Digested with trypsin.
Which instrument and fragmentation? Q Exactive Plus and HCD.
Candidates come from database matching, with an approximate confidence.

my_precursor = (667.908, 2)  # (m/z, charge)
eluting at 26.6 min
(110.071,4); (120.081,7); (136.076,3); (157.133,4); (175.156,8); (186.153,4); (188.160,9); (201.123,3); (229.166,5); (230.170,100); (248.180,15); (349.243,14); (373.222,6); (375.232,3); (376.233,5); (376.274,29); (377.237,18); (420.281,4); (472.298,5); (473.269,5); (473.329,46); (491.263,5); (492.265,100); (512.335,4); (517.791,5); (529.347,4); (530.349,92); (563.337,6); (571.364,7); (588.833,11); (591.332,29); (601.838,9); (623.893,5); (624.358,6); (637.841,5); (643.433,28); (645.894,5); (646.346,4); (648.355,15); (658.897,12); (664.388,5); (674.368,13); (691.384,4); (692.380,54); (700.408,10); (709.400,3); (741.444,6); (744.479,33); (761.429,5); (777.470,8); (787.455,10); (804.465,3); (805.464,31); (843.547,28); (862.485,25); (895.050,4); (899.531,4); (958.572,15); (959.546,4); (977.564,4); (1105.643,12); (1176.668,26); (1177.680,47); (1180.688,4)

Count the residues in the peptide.
It has 8 residues.

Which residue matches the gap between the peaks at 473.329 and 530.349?
It works out to 57.020, which fits glycine (G) (residue mass 57.021).

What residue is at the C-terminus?
K, lysine.

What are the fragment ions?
[(376.274, "y1"), (473.329, "y2"), (530.349, "y3"), (643.433, "y4"), (744.479, "y5"), (843.547, "y6"), (958.572, "y7"), (377.237, "b1"), (492.265, "b2"), (591.332, "b3"), (692.380, "b4"), (805.464, "b5"), (862.485, "b6"), (959.546, "b7"), (512.335, "y3-18"), (674.368, "b4-18"), (787.455, "b5-18"), (349.243, "a1"), (563.337, "a3"), (664.388, "a4"), (777.470, "a5"), (658.897, "prec-18^2+"), (201.123, "int(VT)"), (120.081, "Imm-F"), (230.170, "tag ion")]

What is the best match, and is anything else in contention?
#1 (tmt)-FDVTIGPK(tmt) (confidence 99%)

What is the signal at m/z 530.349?
For m/z 530.349, the assignment is y3: the last 3 residues (GPK), charge 1+.

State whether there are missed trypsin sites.
None were missed.